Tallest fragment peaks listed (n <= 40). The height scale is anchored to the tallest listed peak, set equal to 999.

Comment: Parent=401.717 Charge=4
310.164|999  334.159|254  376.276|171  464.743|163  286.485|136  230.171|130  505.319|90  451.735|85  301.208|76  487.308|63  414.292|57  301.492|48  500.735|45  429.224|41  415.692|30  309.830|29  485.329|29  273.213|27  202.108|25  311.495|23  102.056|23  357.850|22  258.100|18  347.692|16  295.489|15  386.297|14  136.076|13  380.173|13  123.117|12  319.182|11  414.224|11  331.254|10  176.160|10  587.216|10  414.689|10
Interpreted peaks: immonium E at 102.056, immonium Y at 136.076, cleaved tag at 230.171, a1 at 273.213, b1 at 301.208, y1 at 376.276, a2 at 386.297, b2 at 414.292, b3 at 485.329, y2-18 at 487.308, y2 at 505.319
Call: [TMT6plex]-ALAAAGYDVEK[TMT6plex] and a calcium ion in place of two protons (+37.947 Da), position not fixed by the fragments (confidence 90%)
Neutral mass: 1602.839 Da

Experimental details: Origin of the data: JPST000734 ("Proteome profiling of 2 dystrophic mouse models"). The specimen is from Mus musculus. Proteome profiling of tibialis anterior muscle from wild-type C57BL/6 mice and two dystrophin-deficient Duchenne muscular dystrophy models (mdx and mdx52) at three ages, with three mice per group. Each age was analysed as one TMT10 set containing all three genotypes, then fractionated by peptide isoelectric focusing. Sample conditions: strain: C57BL/6 background; material: tibialis anterior muscle; health: mixed: healthy and Duchenne muscular dystrophy models; time: 16 weeks of age; multiplexed genotypes: wild type, mdx, mdx52 (3 mice each); fraction: IEF fraction 47. The protease used was trypsin. For these measurements the instrument was Q Exactive and fragmentation was done by HCD.